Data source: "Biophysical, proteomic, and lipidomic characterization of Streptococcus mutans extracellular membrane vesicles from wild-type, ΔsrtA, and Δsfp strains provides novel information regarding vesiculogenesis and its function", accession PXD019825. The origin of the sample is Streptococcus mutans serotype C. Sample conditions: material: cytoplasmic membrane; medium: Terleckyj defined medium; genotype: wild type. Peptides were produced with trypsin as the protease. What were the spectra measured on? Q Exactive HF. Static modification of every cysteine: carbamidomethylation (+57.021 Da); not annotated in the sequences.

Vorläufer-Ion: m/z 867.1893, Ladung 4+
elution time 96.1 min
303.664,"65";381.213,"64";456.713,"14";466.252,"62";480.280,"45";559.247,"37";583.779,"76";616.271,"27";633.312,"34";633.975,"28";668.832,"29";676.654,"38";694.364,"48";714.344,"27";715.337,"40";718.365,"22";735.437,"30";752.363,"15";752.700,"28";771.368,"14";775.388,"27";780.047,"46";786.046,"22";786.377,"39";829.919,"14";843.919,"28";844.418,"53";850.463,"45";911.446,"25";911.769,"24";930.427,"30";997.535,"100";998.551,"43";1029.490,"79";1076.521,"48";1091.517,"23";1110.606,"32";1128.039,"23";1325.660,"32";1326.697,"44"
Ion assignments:
| m/z | ion |
|---|---|
| 381.213 | y3 +YAK |
| 480.280 | y4 +V |
| 735.437 | y7 +AAI |
| 850.463 | y8 +D |
| 997.535 | y9 +F |
| 1110.606 | y10 +L |
| 559.247 | b5 |
| 616.271 | b6 +G |
| 715.337 | b7 +V |
| 930.427 | b9 +QS |
| 1029.490 | b10 +V |
| 583.779 | b11^2+ +H |
| 633.312 | b12^2+ +V |
| 668.832 | b13^2+ +A |
| 718.365 | b14^2+ +V |
| 775.388 | b15^2+ +N |
| 843.919 | b16^2+ +H |
| 676.654 | b19^3+ +PDE |
| 714.344 | b20^3+ +I |
| 1128.039 | b21^2+ +N |
| 752.363 | b21^3+ |
| 786.046 | b22^3+ +T |
| 456.713 | b9-H2O^2+ |
| 752.700 | b21^3+ isotope |
| 786.377 | b22^3+ isotope |
| 844.418 | b16^2+ isotope |
Proposed sequence: RDATDGVQSVHVAVNHPDEINTLFDAAIVYAK
Assignment confidence: firm
Modified residues: none | Chemical formula: C152H237N43O50 | Calculated mass: 3464.7324 Da | Mass error: -1.3 ppm | Share of listed intensity explained: 66% | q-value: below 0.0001 | Source protein: Aminopeptidase (IGS65_002615, A0AAX1K4D9) | Protein's organism: Streptococcus mutans | Observed mass: 3464.728 Da | Residues whose order the peaks leave open: R1-D5, Q8-S9, P17-E19, A26-I28, Y30-K32